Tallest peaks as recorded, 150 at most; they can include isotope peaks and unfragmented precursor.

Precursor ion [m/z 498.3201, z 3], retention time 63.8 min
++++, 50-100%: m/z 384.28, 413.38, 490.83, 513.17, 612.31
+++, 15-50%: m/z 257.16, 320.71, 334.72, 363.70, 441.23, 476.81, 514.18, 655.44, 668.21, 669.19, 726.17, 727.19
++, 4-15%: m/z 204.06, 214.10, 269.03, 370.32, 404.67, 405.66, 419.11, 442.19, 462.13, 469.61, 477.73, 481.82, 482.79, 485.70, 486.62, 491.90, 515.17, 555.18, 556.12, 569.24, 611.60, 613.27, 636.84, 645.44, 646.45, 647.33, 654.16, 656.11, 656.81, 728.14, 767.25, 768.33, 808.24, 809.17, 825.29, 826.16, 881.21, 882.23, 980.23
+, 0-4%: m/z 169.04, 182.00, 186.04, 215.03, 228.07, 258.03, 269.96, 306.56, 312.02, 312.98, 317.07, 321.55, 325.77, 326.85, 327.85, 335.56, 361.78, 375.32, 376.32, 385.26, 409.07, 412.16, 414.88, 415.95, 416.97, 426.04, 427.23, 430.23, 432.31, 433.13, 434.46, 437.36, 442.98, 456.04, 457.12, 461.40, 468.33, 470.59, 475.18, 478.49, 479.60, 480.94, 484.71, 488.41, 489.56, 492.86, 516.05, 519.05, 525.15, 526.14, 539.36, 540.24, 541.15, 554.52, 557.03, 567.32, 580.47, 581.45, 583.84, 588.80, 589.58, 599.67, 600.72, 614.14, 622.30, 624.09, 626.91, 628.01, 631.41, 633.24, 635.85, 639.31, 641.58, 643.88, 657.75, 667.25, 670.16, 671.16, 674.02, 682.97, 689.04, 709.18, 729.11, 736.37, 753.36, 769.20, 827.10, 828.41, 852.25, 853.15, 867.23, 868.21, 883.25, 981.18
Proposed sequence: VKVDLIVNVPVLGK
ID confidence: 99%
PTMs: none
Share of listed intensity explained: 59%
Neutral mass: 1491.938 Da
Order not shown by the fragments: V1-L5, P10-V11, G13-K14
Assigned peaks: 204.06 y2; 257.16 y5++; 317.07 y3; 334.72 b6++; 363.70 y7++; 384.28 b7++; 413.38 y8++; 441.23 b8++; 490.83 b9++; 513.17 y5; 514.18 y5 13C; 555.18 b5; 612.31 y6; 613.27 y6 13C; 645.44 b12++; 668.21 b6; 669.19 b6 13C; 726.17 y7; 727.19 y7 13C; 767.25 b7; 808.24 y8-NH3; 809.17 y8-NH3 13C; 825.29 y8; 826.16 y8 13C

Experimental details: Untargeted LC-MS runs of samples labelled Opuntia (prickly pear cactus), in two groups coded E and EndoR that were acquired on different occasions. Protein digestion was performed with trypsin. Fragmentation: CID. Fragment tolerance: 0.5 m/z.